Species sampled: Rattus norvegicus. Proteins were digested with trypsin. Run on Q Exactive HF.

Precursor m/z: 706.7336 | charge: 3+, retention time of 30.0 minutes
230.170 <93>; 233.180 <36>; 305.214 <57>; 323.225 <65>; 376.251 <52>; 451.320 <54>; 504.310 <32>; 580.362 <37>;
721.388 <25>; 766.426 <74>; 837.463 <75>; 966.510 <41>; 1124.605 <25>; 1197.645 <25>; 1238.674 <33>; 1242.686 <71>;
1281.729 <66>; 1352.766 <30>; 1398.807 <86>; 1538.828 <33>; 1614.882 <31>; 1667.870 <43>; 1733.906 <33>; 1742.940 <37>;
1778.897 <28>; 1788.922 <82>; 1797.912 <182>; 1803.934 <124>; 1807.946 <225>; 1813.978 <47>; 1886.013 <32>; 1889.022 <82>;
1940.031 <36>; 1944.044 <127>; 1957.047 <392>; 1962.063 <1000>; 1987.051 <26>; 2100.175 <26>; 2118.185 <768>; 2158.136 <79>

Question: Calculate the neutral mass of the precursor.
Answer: Using (m/z − 1.00728) × 3, the mass is 2117.179 Da.

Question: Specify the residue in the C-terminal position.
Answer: K, lysine.

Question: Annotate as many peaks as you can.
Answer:
451.320,y1
580.362,y2
766.426,y4
837.463,y5
966.510,y6
1398.807,y7
1614.882,y9
1742.940,y10
376.251,b1
504.310,b2
1281.729,b6
1352.766,b7
1538.828,b9
1667.870,b10
2118.185,precursor
305.214,cleaved tag

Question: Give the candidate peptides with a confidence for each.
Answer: (tmtpro)-AQTDK(tmtpro)EAGEEK(tmtpro) (99%)

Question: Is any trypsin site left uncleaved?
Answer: Yes: after K5 (1 in all).

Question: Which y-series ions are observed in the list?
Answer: y1, y2, y4, y5, y6, y7, y9 and y10.

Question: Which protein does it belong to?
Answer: Testis expressed 2 (Tex2, G3V9L1), residues 643 to 653.